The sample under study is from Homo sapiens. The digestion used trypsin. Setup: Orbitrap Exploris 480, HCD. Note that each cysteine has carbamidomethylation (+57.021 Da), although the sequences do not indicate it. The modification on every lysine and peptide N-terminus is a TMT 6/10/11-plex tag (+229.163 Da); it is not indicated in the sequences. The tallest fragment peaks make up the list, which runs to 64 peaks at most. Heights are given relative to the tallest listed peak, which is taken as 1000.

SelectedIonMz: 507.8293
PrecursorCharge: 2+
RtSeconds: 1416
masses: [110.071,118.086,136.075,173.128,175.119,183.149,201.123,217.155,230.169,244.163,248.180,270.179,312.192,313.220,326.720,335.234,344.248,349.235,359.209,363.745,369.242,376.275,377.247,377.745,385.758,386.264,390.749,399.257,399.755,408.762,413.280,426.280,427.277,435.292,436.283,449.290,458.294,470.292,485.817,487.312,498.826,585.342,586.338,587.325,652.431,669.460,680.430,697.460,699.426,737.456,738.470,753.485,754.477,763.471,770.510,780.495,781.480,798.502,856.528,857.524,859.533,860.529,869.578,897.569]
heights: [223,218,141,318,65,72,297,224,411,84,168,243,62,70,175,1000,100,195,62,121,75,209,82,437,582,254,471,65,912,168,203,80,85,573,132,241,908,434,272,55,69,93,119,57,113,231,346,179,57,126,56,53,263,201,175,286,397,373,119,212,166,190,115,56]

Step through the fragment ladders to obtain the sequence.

The precursor ion (m/z 507.8293, charge 2+) has a neutral mass of 1013.644 Da.

b ladder (N-terminus first), start = proton (1.007):
b1 386.264: +385.257 = R with the terminal +229.16
b2 487.312: +101.048 = T
b4 697.460: +210.148 = a mass that would fit L/I + P
b5 798.502: +101.042 = T
b6 897.569: +99.067 = V
MH+ less water exceeds the last b ion by 99.07, corresponding to V

Reading, N- to C-terminus: RT[gap 210.148]TVV (unresolved stretches are given as masses).

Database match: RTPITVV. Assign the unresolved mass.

210.148 Da is PI, whose residues add up to 210.137.
Calculated mass 1013.644 Da; observed 1013.644 Da.

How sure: strong
Peak assignments: 399.755 [b5²⁺], 390.749 [b5-H2O²⁺], 470.292 [b2-NH3], 230.169 [cleaved tag], 781.480 [b5-NH3], 798.502 [b5], 680.430 [b4-NH3], 780.495 [b5-H2O], 386.264 [b1], 449.290 [b6²⁺], 669.460 [a4], 217.155 [y2], 118.086 [y1], 413.280 [y4-H2O], 349.235 [b4²⁺], 697.460 [b4], 770.510 [a5], 869.578 [a6], 498.826 [precursor-H2O²⁺], 312.192 [int(TPI)], 897.569 [b6], 487.312 [b2]